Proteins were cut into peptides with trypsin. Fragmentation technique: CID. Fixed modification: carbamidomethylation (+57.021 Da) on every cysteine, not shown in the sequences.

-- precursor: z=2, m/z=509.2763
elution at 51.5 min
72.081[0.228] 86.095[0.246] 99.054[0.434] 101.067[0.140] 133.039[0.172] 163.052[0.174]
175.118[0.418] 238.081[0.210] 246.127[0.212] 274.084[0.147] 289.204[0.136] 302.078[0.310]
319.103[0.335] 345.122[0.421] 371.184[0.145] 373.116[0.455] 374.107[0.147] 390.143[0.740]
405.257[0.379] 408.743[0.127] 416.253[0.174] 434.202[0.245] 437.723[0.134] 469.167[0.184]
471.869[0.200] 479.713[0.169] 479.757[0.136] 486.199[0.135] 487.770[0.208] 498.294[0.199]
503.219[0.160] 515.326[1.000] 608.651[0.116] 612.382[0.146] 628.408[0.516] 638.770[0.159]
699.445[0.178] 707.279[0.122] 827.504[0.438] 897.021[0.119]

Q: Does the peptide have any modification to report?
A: Yes, it is modified: carbamylation on the N-terminus and oxidation on M1.

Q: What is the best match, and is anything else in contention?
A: [+43.0058]-M[+15.9949]QAIVQLR
Certainty: very likely, 90%

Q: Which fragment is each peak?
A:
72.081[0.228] [imm. V] 86.095[0.246] [imm. L/I] 99.054[0.434] [?] 101.067[0.140] [?] 133.039[0.172] [?] 163.052[0.174] [a1]
175.118[0.418] [y1] 238.081[0.210] [?] 246.127[0.212] [?] 274.084[0.147] [?] 289.204[0.136] [?] 302.078[0.310] [b2-NH3]
319.103[0.335] [b2] 345.122[0.421] [?] 371.184[0.145] [?] 373.116[0.455] [b3-NH3] 374.107[0.147] [?] 390.143[0.740] [b3]
405.257[0.379] [?] 408.743[0.127] [?] 416.253[0.174] [y3] 434.202[0.245] [?] 437.723[0.134] [?] 469.167[0.184] [?]
471.869[0.200] [?] 479.713[0.169] [?] 479.757[0.136] [?] 486.199[0.135] [b4-NH3] 487.770[0.208] [?] 498.294[0.199] [y4-NH3]
503.219[0.160] [b4] 515.326[1.000] [y4] 608.651[0.116] [?] 612.382[0.146] [?] 628.408[0.516] [y5] 638.770[0.159] [?]
699.445[0.178] [y6] 707.279[0.122] [?] 827.504[0.438] [y7] 897.021[0.119] [?]

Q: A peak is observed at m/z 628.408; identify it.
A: The peak at m/z 628.408 is the ion y5, which here means the last 5 residues (IVQLR), charge 1+.